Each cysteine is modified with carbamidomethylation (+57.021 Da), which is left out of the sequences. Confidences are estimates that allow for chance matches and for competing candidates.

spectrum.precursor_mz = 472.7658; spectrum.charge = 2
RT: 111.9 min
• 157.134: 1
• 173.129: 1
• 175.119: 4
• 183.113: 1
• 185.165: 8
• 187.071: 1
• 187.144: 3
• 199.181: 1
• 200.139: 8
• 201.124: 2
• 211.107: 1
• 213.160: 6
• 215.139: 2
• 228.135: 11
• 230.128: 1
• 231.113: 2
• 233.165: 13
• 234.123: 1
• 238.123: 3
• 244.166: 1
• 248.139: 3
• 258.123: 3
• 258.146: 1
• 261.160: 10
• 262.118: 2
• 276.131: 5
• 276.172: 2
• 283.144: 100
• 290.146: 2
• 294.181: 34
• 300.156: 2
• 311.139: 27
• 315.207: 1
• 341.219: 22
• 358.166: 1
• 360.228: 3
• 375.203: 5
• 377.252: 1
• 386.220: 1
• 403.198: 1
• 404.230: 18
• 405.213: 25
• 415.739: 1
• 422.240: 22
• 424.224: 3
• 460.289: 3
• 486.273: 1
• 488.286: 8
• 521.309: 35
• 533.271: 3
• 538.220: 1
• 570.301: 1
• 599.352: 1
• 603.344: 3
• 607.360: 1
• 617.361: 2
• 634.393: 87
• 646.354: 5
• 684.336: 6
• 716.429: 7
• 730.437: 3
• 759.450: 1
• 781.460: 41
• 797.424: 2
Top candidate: YFLVQFK
Confidence: near certain
Lower-ranked matches: n/a
Mods: none; Monoisotopic mass: 943.5167 Da; Intensity explained: 82%; Bond coverage: 5 of 6; Source protein: Small ribosomal subunit protein bS6 (rpsF, O66474); Location: 66-72; Organism: Aquifex aeolicus; Precursor neutral mass: 943.517 Da; Residues whose order the peaks leave open: F6-K7
Annotated peaks: [(185.165, "internal LV-CO"), (200.139, "internal VQ-CO"), (213.160, "internal LV"), (228.135, "internal VQ"), (261.160, "y4++"), (276.172, "y2-H2O"), (283.144, "a2"), (294.181, "y2"), (311.139, "b2"), (341.219, "internal LVQ"), (360.228, "internal FLV"), (375.203, "internal VQF"), (404.230, "y3-H2O"), (405.213, "y3-NH3"), (422.240, "y3"), (424.224, "b3"), (488.286, "internal FLVQ"), (521.309, "y4"), (617.361, "y5-NH3"), (634.393, "y5"), (781.460, "y6")]

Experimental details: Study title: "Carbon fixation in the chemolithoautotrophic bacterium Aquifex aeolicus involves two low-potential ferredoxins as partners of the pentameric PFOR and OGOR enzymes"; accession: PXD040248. Taxon: Aquifex aeolicus. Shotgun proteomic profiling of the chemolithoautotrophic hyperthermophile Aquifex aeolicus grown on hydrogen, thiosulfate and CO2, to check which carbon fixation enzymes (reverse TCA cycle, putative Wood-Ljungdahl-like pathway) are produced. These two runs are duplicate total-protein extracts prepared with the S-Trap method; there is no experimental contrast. Conditions of this sample: strain: VF5; material: cells; medium: SME mineral medium with thiosulfate under H2/CO2; time: late exponential phase; extract: total protein extract (5% SDS), S-Trap digestion. Digestion protease: trypsin. Acquisition: HCD on Q Exactive.